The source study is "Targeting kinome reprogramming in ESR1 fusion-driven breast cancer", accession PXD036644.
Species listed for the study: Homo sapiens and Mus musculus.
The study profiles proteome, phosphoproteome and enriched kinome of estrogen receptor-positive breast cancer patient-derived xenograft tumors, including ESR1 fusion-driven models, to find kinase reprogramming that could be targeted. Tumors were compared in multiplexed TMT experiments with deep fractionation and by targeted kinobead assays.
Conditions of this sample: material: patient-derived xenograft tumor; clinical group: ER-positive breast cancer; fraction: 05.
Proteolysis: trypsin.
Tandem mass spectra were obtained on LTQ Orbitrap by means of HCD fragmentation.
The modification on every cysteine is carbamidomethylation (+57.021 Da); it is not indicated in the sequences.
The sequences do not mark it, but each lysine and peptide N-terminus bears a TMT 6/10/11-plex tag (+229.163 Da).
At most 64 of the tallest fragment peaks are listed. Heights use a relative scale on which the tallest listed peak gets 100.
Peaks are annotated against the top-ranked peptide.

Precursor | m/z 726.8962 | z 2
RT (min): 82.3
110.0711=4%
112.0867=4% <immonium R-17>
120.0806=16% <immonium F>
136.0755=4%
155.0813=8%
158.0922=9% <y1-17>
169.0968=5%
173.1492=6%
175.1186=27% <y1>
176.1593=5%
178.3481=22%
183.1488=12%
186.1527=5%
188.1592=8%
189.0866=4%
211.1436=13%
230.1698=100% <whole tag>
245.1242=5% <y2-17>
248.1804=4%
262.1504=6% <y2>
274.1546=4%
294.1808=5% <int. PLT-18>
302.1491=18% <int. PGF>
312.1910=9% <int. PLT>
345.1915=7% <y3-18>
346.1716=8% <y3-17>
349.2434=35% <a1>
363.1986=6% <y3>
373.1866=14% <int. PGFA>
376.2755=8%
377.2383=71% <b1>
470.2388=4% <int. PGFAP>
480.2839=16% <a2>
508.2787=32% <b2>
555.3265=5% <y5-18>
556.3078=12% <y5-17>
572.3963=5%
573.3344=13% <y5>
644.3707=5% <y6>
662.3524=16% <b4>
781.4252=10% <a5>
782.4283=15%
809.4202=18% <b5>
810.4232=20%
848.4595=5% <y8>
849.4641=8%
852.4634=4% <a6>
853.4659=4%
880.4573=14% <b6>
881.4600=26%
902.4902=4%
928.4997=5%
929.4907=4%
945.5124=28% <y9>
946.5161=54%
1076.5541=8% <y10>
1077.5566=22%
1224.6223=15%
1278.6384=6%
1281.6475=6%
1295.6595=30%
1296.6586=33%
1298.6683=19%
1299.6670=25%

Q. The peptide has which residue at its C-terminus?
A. Arginine, R.

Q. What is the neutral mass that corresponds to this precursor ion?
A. By the relation M = (m/z − 1.00728) × 2, M is 1451.778 Da.

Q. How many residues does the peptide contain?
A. Length: 11 residues.

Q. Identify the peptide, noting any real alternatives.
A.
1) FMPGFAPLTSR	0.99

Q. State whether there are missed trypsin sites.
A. No, none.

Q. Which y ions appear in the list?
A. y1, y2, y3, y5, y6, y8, y9 and y10.